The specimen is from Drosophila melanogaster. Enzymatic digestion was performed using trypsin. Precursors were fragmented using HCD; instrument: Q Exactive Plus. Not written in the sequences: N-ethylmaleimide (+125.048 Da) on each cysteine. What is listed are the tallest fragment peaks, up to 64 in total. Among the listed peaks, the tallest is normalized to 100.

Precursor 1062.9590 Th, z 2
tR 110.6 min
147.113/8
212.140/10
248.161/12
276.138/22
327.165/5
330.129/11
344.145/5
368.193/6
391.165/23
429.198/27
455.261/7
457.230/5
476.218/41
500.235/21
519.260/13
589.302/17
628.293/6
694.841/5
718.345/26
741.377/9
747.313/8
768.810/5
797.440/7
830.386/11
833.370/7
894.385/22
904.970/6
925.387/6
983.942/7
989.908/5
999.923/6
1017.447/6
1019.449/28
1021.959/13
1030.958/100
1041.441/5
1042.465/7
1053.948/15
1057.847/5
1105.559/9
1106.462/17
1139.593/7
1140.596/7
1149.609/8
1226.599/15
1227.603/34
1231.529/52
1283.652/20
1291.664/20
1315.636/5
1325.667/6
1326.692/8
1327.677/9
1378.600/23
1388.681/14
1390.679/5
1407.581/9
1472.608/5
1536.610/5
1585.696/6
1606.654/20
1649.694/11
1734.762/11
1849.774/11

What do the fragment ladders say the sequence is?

With a charge of 2+, the precursor at m/z 1062.9590 amounts to 2123.903 Da as a neutral molecule.

y ladder as read from the C-terminus, with water plus a proton (19.018) as the base:
y1 147.113: +128.095 = K
y2 248.161: +101.048 = T
y3 476.218: +228.057 = C(+125.05)
y4 589.302: +113.084 = L/I
y5 718.345: +129.043 = E
y6 833.370: +115.025 = D
y7 1019.449: +186.079 = W
y9 1231.529: +212.080 = possibly D + P (order not shown)
y10 1378.600: +147.071 = F
y11 1606.654: +228.054 = C(+125.05)
y12 1734.762: +128.108 = K
y13 1849.774: +115.012 = D
Mass difference, last y ion to MH+: 275.14 = possibly F + Q, or K + M(+15.99) (order not shown)

Reading the b ions from the N-terminus, with a proton (1.007) as the start:
b2 276.138: +275.131 = possibly F + Q, or K + M(+15.99) (order not shown)
b3 391.165: +115.027 = D
b4 519.260: +128.095 = K
b5 747.313: +228.053 = C(+125.05)
b6 894.385: +147.072 = F
b8 1106.462: +212.077 = possibly D + P (order not shown)
b10 1407.581: +301.119 = possibly D + W (order not shown)
b11 1536.610: +129.029 = E
b12 1649.694: +113.084 = L/I
From the end of the b ladder to the whole peptide (MH+, less water): 457.21 = unidentified residues

That gives <275.131>DKCF<212.077>WDELCTK; these steps do not settle the rest. Mass does not tell L from I, so L stands for either.

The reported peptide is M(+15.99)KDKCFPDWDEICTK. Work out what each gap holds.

275.131 Da is M(+15.99)K, whose residues add up to 275.130.
212.077 Da is PD, whose residues add up to 212.080.
The peptide's calculated mass is 2123.900 Da.

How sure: 99%
Fragment ions:
  147.113 y_1
  212.140 b_2-CH4SO
  248.161 y_2
  276.138 b_2
  327.165 b_3-CH4SO
  391.165 b_3
  455.261 b_4-CH4SO
  476.218 y_3
  519.260 b_4
  589.302 y_4
  718.345 y_5
  747.313 b_5
  768.810 b_11++
  830.386 b_6-CH4SO
  833.370 y_6
  894.385 b_6
  925.387 y_13++
  989.908 b_14++
  1019.449 y_7
  1030.958 precursor-CH4SO++
  1042.465 b_8-CH4SO
  1053.948 precursor-H2O++
  1106.462 b_8
  1231.529 y_9
  1378.600 y_10
  1407.581 b_10
  1472.608 b_11-CH4SO
  1536.610 b_11
  1585.696 b_12-CH4SO
  1606.654 y_11
  1649.694 b_12
  1734.762 y_12
  1849.774 y_13
Likely co-fragmented peptide: VEDIVQIVPGQVAHNFSNR (2+), giving b_3 344.145, b_4 457.230, b_7 797.440, y_11 1226.599, y_12 1325.667